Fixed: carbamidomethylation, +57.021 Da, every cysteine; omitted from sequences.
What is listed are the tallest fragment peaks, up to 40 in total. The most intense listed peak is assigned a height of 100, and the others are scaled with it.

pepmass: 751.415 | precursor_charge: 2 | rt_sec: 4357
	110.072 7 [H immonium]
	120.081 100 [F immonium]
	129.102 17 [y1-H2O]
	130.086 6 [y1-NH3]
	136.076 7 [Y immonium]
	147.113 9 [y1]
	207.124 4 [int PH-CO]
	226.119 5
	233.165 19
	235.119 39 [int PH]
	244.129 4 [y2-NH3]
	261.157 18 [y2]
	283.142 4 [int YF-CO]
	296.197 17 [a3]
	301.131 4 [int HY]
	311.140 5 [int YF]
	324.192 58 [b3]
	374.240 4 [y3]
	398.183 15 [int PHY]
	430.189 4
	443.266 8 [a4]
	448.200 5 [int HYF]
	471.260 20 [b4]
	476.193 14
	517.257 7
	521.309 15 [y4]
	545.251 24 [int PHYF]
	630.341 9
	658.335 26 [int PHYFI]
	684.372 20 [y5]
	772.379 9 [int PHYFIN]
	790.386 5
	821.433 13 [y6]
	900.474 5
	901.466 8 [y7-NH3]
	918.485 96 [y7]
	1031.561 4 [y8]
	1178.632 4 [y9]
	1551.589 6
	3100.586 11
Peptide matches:
1) (pyro)-QVIFIPHYFINK (almost certain, 99%)
PTMs: cyclisation to pyroglutamate on the N-terminus
Elemental formula: C76H108N16O16
Share of listed intensity explained: 87%
Bond coverage: 9 of 11
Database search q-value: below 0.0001
Protein match: Uncharacterized protein (FUT82_06750, A0A0B7GW28)
Location: 80-91
Order not shown by the fragments: Q1-I3

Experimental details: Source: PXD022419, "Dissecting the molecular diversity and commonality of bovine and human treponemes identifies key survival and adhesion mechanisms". Sample conditions: organism: Treponema phagedenis; material: cell pellet. The digesting enzyme was trypsin. Data acquired on Q Exactive.